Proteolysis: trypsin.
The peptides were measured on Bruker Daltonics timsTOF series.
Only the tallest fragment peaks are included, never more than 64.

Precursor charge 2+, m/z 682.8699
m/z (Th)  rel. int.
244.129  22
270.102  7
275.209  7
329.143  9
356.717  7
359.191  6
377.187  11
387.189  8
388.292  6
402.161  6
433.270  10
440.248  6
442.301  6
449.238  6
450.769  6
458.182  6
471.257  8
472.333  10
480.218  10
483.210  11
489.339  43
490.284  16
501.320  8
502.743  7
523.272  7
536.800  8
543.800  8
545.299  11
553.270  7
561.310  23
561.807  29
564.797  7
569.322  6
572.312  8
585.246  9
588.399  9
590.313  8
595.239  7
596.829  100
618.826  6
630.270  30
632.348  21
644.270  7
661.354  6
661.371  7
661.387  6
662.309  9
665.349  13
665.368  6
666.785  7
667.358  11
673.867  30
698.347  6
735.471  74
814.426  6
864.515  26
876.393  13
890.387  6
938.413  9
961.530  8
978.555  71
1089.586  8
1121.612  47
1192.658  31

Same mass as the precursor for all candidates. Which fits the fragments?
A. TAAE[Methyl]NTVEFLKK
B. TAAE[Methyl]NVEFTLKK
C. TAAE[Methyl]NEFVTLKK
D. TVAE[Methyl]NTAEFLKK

C fits best. b and y ions matched: 11 for A, 13 for B, 16 for C and 3 for D.

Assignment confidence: highly likely, 90%
What each peak is: b_3 at 244.13 | y_2 at 275.21 | AE[Methyl]N internal at 329.14 | a_4 at 359.19 | b_4 at 387.19 | y_3 at 388.29 | VTLK internal at 442.30 | y_4 at 489.34 | y_9²⁺ at 561.31 | y_9²⁺+i at 561.81 | y_5 at 588.40 | y_10²⁺ at 596.83 | b_6 at 630.27 | y_11²⁺ at 632.35 | prec-H2O²⁺ at 673.87 | y_6 at 735.47 | y_7 at 864.52 | b_8 at 876.39 | y_8-NH3 at 961.53 | y_8 at 978.56 | y_9 at 1121.61 | y_10 at 1192.66